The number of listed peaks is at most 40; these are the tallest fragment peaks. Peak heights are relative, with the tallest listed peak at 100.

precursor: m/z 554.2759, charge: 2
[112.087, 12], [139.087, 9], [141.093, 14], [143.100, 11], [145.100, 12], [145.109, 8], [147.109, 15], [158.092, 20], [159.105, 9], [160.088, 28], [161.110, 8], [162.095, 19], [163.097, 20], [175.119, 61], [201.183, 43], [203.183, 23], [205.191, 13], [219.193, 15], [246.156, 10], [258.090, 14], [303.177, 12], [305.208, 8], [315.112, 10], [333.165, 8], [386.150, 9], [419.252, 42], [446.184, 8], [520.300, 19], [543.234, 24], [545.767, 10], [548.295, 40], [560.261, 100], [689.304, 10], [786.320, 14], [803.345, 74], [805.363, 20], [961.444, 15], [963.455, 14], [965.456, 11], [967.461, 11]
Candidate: [+304.2054]-NEPC[+57.0215]GAR
Conf.: 99%
PTMs: an iTRAQ 8-plex tag on the N-terminus and carbamidomethylation on C4 | Molecular formula: C37[13C]7H74N15[15N]O15S | Matched intensity: 49% | Bonds covered: 5 of 6 | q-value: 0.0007 | Observed mass: 1106.537 Da | Residues whose order the peaks leave open: P3-C4
Fragment assignments: y1 = 175.119, y2 = 246.156, y3 = 303.177, y5 = 560.261, y6 = 689.304, b1 = 419.252, b2 = 548.295, y1-NH3 = 158.092, y4-NH3 = 446.184, y5-NH3 = 543.234, a2 = 520.300, prec-NH3 2+ = 545.767, PC[+57.0215] internal = 258.090, PC[+57.0215]G internal = 315.112, PC[+57.0215]GA internal = 386.150, imm R-NH3 = 112.087

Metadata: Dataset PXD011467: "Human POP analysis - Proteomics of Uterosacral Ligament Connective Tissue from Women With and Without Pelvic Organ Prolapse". The sample originates from Homo sapiens. Sample conditions: material: uterosacral ligament connective tissue. Protease: trypsin. MS instrument: Q Exactive.